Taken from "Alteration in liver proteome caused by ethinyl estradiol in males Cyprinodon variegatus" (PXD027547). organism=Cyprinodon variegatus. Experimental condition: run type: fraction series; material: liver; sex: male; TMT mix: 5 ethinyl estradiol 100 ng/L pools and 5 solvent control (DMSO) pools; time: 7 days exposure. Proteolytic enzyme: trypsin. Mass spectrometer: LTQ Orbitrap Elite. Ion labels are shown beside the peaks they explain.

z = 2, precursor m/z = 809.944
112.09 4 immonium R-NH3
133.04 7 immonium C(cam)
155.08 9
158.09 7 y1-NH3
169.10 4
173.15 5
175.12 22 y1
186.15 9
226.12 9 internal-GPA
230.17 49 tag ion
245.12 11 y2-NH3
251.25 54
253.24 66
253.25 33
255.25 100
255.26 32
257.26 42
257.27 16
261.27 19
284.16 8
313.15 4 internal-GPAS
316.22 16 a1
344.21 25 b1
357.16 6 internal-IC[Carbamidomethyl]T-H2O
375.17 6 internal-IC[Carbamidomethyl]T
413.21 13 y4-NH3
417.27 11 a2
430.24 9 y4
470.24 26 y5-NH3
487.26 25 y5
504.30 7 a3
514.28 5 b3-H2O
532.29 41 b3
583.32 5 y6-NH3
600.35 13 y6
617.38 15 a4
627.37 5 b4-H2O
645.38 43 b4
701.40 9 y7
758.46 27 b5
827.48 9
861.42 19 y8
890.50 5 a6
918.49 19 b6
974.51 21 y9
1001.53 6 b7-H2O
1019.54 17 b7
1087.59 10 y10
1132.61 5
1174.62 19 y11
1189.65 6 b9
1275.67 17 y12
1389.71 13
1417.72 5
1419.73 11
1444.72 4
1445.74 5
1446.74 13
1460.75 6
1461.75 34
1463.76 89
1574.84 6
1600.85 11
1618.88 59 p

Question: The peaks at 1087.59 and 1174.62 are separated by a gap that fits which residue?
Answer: The spacing of 87.03 matches serine (S), whose residue mass is 87.03.

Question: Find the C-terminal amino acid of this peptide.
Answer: Arginine, i.e. R.

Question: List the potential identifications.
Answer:
1) [TMT6plex]-NTSIIC[Carbamidomethyl]TIGPASR, 0.99

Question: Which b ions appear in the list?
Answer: b1, b3, b4, b5, b6, b7 and b9.